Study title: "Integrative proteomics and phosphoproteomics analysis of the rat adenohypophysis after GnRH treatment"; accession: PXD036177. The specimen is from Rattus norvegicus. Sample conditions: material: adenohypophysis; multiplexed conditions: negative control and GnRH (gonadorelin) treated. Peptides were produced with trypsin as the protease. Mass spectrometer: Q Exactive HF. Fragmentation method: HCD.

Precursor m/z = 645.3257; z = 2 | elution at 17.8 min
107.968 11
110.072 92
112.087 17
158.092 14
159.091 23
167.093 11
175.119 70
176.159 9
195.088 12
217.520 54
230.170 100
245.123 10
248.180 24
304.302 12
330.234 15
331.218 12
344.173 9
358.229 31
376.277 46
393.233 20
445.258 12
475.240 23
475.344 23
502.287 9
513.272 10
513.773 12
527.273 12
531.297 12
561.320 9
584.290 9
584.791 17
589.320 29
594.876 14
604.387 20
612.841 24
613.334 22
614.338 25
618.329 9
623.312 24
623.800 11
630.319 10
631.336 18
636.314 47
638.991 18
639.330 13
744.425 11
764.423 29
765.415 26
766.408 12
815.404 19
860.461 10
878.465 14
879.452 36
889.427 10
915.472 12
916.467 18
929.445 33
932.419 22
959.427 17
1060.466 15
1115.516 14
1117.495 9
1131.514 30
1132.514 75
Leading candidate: (tmt)-QSGSPENWR
Confidence: firm
Elemental formula: C52[13C]4H85N16[15N]O18
Monoisotopic mass: 1288.6363 Da
Precursor neutral mass: 1288.637 Da
Order taken from the database: P5-E6
What each peak is: imm R-NH3 = 112.087, y1-NH3 = 158.092, imm W = 159.091, y1 = 175.119, whole tag = 230.170, a1 = 330.234, y2-NH3 = 344.173, b1 = 358.229, b2 = 445.258, y3 = 475.240, b3 = 502.287, a4 = 561.320, b4 = 589.320, parent-H2O(2+) = 636.314, b6 = 815.404, b7 = 929.445, y8 = 932.419, b8 = 1115.516